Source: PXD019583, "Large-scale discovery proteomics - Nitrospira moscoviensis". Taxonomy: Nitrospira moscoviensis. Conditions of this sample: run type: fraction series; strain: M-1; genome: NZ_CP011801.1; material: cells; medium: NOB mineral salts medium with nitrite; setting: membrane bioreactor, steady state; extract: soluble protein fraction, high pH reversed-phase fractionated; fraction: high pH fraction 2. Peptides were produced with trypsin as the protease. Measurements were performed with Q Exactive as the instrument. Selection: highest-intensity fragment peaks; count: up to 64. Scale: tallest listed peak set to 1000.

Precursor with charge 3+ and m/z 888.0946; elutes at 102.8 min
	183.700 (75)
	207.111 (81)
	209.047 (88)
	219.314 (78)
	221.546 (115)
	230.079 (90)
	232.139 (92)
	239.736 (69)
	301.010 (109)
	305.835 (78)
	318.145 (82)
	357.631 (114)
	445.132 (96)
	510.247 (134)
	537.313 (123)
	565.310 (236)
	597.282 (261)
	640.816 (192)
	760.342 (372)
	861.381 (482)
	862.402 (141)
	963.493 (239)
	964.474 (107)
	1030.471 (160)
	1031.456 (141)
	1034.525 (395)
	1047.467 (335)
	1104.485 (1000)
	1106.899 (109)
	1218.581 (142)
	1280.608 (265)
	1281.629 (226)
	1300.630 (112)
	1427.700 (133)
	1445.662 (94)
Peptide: SLNIHPTAEAYTFLGWTYSFMGR, 90%
Modified residues: none | Molecular formula: C124H176N30O34S | Calculated mass: 2661.2686 Da | Precursor mass error: -2.5 ppm | Explained intensity: 68% | Cleavages seen: 10 of 22 | Protein's organism: Nitrospira moscoviensis | Stretches of unproven order: S1-H5, P6-E9, Y11-L14, F20-M21, G22-R23
Peak annotations: 1104.485 -> y9, 861.381 -> y7, 1034.525 -> b10, 760.342 -> y6, 1047.467 -> y8, 1280.608 -> b12-H2O, 597.282 -> y5, 963.493 -> b9, 565.310 -> b5, 1281.629 -> b12-NH3, 640.816 -> b12-H2O++, 510.247 -> y4, 1427.700 -> b13-H2O, 537.313 -> a5, 232.139 -> y2